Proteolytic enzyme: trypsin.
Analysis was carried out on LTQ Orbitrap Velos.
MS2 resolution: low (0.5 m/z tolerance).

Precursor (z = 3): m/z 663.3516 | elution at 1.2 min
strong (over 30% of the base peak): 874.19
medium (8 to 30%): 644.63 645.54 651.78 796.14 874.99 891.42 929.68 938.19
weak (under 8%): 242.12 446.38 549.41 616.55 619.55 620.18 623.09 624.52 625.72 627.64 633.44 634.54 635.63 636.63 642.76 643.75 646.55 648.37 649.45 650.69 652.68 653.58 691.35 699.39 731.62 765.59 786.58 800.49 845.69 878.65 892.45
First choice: IQGVETELKVPFNEAWK (good)
Elemental formula: C92H142N22O27; Theoretical neutral mass: 1987.0415 Da; Precursor error: -4.3 ppm; Matched intensity: 48%; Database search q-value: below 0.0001
Annotation: 242.12 = b(2), 549.41 = b(10)^2+, 616.55 = y(10)^2+, 731.62 = y(12)^2+, 796.14 = y(13)^2+, 845.69 = y(14)^2+, 874.19 = y(15)^2+, 891.42 = y(7), 892.45 = y(7) M+1, 938.19 = y(16)^2+